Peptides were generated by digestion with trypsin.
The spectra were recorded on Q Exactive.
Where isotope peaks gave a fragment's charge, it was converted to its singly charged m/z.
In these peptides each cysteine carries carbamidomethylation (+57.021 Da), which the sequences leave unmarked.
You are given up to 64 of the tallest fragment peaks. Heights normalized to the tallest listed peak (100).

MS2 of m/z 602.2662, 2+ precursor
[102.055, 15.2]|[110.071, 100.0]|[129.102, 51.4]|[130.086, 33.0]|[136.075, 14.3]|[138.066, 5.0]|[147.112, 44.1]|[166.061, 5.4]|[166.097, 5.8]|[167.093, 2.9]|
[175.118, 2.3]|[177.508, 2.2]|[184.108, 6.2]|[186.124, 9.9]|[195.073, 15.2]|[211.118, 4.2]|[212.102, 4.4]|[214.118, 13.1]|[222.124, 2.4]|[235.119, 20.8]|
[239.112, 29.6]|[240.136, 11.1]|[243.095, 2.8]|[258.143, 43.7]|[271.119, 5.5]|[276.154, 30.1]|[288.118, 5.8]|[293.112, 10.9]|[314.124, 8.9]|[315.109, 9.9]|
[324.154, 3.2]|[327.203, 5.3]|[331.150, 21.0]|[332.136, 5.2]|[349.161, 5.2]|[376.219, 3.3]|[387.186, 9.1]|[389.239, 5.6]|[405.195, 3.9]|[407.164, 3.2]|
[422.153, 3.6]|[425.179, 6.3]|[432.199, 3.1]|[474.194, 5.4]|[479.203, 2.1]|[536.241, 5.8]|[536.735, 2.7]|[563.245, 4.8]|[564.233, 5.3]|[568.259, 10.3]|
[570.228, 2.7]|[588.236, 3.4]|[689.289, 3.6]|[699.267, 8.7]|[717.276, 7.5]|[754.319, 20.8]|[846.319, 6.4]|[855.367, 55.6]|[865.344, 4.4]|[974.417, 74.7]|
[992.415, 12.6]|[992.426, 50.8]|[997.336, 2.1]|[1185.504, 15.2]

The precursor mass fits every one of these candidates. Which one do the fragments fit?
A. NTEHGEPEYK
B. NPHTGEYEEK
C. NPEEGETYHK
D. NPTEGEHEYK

Answer: B

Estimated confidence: 99%
Fragment matches: y_1 = 147.11, y_2 = 276.15, y_3 = 405.20, y_4 = 568.26, y_6 = 754.32, y_7 = 855.37, y_8 = 992.43, b_2 = 212.10, b_3 = 349.16, y_1-H2O = 129.10, y_1-NH3 = 130.09, y_2-H2O = 258.14, y_3-H2O = 387.19, y_8-H2O = 974.42, y_9-H2O++ = 536.24, y_9-NH3++ = 536.74, b_2-NH3 = 195.07, b_3-H2O = 331.15, b_3-NH3 = 332.14, b_4-H2O = 432.20, a_2 = 184.11, internal HT-CO = 211.12, internal PH = 235.12, internal HT = 239.11, internal TGE = 288.12, internal EY = 293.11, internal EYE = 422.15, internal HTGE = 425.18, immonium E = 102.06, immonium H = 110.07, immonium Y = 136.08